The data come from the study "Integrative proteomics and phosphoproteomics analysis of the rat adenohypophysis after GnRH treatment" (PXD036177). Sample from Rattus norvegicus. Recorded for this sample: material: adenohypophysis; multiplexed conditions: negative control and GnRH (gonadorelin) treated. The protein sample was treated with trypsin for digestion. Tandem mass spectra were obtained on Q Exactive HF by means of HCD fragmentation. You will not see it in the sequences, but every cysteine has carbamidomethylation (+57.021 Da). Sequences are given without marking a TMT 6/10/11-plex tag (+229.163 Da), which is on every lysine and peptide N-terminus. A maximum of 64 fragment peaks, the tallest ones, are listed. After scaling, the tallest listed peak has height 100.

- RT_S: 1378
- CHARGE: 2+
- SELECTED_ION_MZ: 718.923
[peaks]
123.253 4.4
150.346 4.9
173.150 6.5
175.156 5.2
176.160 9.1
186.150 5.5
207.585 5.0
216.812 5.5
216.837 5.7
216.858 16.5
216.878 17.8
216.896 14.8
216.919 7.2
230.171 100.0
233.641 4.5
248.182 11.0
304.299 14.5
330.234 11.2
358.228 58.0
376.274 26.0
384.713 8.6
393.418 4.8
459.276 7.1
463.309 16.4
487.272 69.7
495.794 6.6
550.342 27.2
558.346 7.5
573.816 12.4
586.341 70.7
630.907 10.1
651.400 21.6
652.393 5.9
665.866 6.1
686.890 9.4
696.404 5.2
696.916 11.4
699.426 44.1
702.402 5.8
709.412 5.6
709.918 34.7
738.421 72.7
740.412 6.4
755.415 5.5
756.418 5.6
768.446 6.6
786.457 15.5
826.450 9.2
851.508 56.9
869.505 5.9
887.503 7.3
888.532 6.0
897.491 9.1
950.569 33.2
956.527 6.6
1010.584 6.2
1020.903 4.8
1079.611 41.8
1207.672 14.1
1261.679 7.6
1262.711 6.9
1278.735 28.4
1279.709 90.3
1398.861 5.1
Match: QEVISTSSK
Posterior probability: 0.99
Lower-ranked matches: -
Elemental formula: C56[13C]8H111N13[15N]2O21
Calculated monoisotopic mass: 1435.8288 Da
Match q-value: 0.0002
Peak labels: {"376.27": "y1+", "463.31": "y2+", "550.34": "y3+", "738.42": "y5+", "851.51": "y6+", "950.57": "y7+", "1079.61": "y8+", "358.23": "b1+", "487.27": "b2+", "586.34": "b3+", "699.43": "b4+", "786.46": "b5+", "887.50": "b6+", "768.45": "b5-H2O+", "869.51": "b6-H2O+", "956.53": "b7-H2O+", "330.23": "a1+", "459.28": "a2+", "558.35": "a3+", "709.92": "precursor-H2O++", "230.17": "tag ion"}